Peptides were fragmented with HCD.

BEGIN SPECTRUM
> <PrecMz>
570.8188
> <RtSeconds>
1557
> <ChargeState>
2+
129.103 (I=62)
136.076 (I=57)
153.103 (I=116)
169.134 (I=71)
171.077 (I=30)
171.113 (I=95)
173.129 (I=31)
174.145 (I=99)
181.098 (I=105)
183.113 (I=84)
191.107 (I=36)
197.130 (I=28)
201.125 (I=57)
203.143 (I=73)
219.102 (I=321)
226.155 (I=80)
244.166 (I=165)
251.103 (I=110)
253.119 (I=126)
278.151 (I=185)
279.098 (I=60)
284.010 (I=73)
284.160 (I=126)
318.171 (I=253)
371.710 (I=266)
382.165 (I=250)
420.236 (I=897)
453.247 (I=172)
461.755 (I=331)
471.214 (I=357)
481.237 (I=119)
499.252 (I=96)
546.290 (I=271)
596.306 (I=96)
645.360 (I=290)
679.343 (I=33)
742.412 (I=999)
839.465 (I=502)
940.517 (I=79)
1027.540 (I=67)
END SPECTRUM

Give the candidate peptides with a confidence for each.
ISTPPVSSQPK 0.99

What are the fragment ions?
129.103  y1-H2O
169.134  internal PV-CO
173.129  a2
183.113  b2-H2O
197.130  internal PV
201.125  b2
226.155  y2-H2O
244.166  y2
284.160  b3-H2O
371.710  y7++
420.236  y8++
461.755  y9-H2O++
499.252  internal PVSSQ
546.290  y5
596.306  internal PPVSSQ
645.360  y6
742.412  y7
839.465  y8
940.517  y9
1027.540  y10

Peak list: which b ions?
b2.

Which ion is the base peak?
m/z 742.412 corresponds to y7, i.e. the last 7 residues (PVSSQPK), charge 1+.